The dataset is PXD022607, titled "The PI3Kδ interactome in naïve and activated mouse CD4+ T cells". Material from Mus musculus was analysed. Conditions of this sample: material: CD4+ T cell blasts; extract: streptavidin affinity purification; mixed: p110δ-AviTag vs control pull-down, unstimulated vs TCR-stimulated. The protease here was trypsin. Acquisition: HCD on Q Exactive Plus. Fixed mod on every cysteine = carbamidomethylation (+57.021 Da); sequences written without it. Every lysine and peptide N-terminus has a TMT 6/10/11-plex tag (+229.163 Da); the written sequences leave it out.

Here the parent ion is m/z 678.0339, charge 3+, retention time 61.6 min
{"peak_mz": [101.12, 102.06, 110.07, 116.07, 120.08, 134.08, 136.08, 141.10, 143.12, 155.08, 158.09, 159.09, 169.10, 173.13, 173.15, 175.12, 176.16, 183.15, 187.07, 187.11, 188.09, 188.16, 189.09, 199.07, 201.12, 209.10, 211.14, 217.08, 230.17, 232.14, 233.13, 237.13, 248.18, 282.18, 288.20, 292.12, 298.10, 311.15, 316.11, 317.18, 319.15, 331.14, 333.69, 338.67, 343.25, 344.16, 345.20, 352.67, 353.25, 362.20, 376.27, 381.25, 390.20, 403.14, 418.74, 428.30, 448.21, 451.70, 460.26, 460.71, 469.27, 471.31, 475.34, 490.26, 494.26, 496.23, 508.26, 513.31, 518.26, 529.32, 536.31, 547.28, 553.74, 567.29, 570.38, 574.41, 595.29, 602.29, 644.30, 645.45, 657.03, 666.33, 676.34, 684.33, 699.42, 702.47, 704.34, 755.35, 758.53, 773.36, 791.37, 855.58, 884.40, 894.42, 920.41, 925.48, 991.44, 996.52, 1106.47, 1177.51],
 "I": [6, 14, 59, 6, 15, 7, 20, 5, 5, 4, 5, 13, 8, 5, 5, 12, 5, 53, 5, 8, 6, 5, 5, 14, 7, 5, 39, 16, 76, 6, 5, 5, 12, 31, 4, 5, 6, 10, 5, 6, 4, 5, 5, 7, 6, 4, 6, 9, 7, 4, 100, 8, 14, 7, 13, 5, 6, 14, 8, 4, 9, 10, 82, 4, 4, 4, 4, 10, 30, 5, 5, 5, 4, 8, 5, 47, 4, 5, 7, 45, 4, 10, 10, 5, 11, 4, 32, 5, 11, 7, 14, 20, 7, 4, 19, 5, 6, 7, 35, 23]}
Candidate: CQWSEADAPLAVVK 99%
Mods: only the fixed ones; Error: -3.3 ppm; Matched intensity: 62%; Measured neutral mass: 2031.080 Da
Marked peaks:
| m/z | ion |
|---|---|
| 376.27 | y1 +K |
| 475.34 | y2 +V |
| 574.41 | y3 +V |
| 645.45 | y4 +A |
| 758.53 | y5 +L |
| 855.58 | y6 +P |
| 428.30 | y6^2 |
| 390.20 | b1 +C |
| 518.26 | b2 +Q |
| 704.34 | b3 +W |
| 791.37 | b4 +S |
| 920.41 | b5 +E |
| 991.44 | b6 +A |
| 1106.47 | b7 +D |
| 1177.51 | b8 +A |
| 773.36 | b4-H2O |
| 362.20 | a1 |
| 490.26 | a2 |
| 676.34 | a3 |
| 141.10 | int AP-CO |
| 169.10 | int AP |
| 183.15 | int PL-CO |
| 187.07 | int AD |
| 189.09 | int SE-CO |
| 199.07 | int SE-H2O |
| 211.14 | int PL |
| 217.08 | int SE |
| 282.18 | int APL |
| 298.10 | int EAD-H2O |
| 316.11 | int EAD |
| 381.25 | int PLAV |
| 403.14 | int SEAD |
| 102.06 | E immonium |
| 159.09 | W immonium |
| 230.17 | intact tag |